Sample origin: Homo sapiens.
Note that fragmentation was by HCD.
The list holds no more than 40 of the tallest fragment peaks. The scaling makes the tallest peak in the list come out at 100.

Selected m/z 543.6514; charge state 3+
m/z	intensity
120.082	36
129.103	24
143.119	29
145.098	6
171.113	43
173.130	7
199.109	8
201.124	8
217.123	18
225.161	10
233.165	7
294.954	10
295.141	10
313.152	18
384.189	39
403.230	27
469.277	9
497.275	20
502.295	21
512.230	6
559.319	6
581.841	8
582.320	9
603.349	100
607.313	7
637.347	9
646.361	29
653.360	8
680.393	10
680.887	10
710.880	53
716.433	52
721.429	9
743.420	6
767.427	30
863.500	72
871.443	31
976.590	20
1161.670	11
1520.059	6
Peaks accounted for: y(3)+ = 403.230, y(4)+ = 502.295, y(5)+ = 603.349, y(6)+ = 716.433, y(7)+ = 863.500, y(8)+ = 976.590, y(10)+ = 1161.670, y(12)++ = 680.393, b(2)+ = 171.113, b(6)+ = 582.320, b(7)+ = 653.360, a(2)+ = 143.119, int(TV-CO) = 173.130, int(PT) = 199.109, int(TV) = 201.124, int(PTN-H2O) = 295.141, int(PTN) = 313.152, int(PTNA) = 384.189, int(PTNAI) = 497.275, imm F = 120.082
ID: GLVPTNAIFITVLRD
ID confidence: 0.99
Elemental formula: C75H125N19O21
Monoisotopic mass: 1627.9297 Da
Matched intensity: 65%
Cleavages seen: 10 of 14
Source protein: Galactosylceramide sulfotransferase (GAL3ST1, Q99999)
Position in protein: 151-165
Species: Homo sapiens
Neutral mass: 1627.932 Da